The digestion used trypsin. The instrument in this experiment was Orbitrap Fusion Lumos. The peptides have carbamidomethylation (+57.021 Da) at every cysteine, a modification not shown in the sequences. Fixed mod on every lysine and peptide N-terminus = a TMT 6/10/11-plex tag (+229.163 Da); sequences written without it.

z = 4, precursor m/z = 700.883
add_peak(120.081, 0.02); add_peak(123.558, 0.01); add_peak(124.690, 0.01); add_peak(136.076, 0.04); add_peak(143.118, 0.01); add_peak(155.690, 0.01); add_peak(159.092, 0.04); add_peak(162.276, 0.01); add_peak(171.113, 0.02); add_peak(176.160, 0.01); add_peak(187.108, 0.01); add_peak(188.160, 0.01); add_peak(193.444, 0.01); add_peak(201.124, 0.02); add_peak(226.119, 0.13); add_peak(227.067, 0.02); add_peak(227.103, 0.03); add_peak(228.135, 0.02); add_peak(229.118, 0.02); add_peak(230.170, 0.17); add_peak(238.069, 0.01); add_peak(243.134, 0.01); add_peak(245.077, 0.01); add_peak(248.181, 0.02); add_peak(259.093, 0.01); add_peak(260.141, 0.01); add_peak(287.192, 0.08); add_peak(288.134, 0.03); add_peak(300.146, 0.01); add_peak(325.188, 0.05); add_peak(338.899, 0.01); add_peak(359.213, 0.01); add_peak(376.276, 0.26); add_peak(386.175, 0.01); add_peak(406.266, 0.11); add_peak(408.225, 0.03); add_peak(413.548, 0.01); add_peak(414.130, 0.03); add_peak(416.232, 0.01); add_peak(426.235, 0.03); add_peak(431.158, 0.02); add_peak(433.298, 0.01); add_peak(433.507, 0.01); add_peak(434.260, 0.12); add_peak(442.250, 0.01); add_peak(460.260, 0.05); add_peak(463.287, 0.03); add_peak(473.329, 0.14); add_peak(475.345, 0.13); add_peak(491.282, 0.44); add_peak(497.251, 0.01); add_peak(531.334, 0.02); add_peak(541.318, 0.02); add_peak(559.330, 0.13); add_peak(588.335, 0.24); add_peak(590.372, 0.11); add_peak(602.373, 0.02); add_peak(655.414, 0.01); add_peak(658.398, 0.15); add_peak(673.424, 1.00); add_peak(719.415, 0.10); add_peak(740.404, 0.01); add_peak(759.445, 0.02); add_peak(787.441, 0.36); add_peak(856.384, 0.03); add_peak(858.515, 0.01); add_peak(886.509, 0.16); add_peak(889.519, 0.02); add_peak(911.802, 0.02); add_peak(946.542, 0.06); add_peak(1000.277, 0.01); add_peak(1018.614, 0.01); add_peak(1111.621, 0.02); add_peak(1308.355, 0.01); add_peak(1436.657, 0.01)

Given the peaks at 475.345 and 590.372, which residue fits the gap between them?
Subtraction gives 115.027, which matches the residue mass of aspartate (D) (115.027).

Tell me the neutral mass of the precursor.
The calculation (m/z − 1.00728) × 4 returns 2799.503 Da.

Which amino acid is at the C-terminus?
It is lysine (K).

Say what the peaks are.
m/z 376.276: y1
m/z 475.345: y2
m/z 590.372: y3
m/z 719.415: y4
m/z 889.519: y6
m/z 946.542: y7
m/z 359.213: b1
m/z 460.260: b2
m/z 559.330: b3
m/z 658.398: b4
m/z 787.441: b5
m/z 886.509: b6
m/z 1111.621: b8
m/z 442.250: b2-18
m/z 541.318: b3-18
m/z 531.334: a3
m/z 759.445: a5
m/z 858.515: a6
m/z 228.135: internal-IGG
m/z 325.188: internal-VPQ
m/z 426.235: internal-PQVT
m/z 431.158: internal-WED
m/z 159.092: W immonium
m/z 230.170: cleaved tag

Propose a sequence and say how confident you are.
ETVVEVPQVTWEDIGGLEDVK, 99%

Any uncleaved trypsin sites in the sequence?
It has none.

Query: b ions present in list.
b1, b2, b3, b4, b5, b6 and b8.